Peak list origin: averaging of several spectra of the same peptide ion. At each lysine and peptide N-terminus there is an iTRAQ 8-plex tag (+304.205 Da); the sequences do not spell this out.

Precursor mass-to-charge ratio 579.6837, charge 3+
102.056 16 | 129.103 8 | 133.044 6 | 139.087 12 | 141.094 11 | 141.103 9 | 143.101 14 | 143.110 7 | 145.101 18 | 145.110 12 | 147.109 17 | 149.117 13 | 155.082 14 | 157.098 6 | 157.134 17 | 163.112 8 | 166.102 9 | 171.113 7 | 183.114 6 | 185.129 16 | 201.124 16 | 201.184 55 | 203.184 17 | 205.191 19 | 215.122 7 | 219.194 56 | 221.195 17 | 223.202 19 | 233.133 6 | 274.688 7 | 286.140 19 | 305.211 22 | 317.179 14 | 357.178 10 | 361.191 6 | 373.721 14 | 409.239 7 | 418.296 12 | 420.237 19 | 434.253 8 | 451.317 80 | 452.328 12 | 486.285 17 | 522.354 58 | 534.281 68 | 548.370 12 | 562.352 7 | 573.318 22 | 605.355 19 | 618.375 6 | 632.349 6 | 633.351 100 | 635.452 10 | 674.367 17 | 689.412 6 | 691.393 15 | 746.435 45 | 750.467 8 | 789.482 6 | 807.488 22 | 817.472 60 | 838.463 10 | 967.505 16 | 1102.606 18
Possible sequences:
1) N[Deamidated]NVLALGDLAK, fairly high
PTMs: deamidation on N1
Elemental formula: C63[13C]14H133N19[15N]2O23
Calculated mass: 1736.0294 Da
Explained intensity: 50%
From protein: Probable hydrolase YcaC (ycaC, P21367)
Location: 38-48
Taxon: Escherichia coli
Identified fragments:
102.056 16 ? | 129.103 8 ? | 133.044 6 ? | 139.087 12 ? | 141.094 11 ? | 141.103 9 ? | 143.101 14 ? | 143.110 7 ? | 145.101 18 ? | 145.110 12 ? | 147.109 17 ? | 149.117 13 ? | 155.082 14 ? | 157.098 6 ? | 157.134 17 int LA-CO | 163.112 8 ? | 166.102 9 ? | 171.113 7 int LG | 183.114 6 ? | 185.129 16 int LA | 201.124 16 ? | 201.184 55 ? | 203.184 17 ? | 205.191 19 ? | 215.122 7 ? | 219.194 56 ? | 221.195 17 ? | 223.202 19 ? | 233.133 6 ? | 274.688 7 ? | 286.140 19 int LGD | 305.211 22 cleaved tag | 317.179 14 ? | 357.178 10 int ALGD | 361.191 6 ? | 373.721 14 ? | 409.239 7 ? | 418.296 12 ? | 420.237 19 b1 | 434.253 8 ? | 451.317 80 y1 | 452.328 12 y1 13C | 486.285 17 ? | 522.354 58 y2 | 534.281 68 b2 | 548.370 12 ? | 562.352 7 ? | 573.318 22 ? | 605.355 19 a3 | 618.375 6 ? | 632.349 6 ? | 633.351 100 b3 | 635.452 10 ? | 674.367 17 ? | 689.412 6 ? | 691.393 15 ? | 746.435 45 b4 | 750.467 8 y4 | 789.482 6 y5-H2O | 807.488 22 y5 | 817.472 60 b5 | 838.463 10 ? | 967.505 16 ? | 1102.606 18 b8

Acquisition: Species of origin: Escherichia coli. Dissociation method: HCD.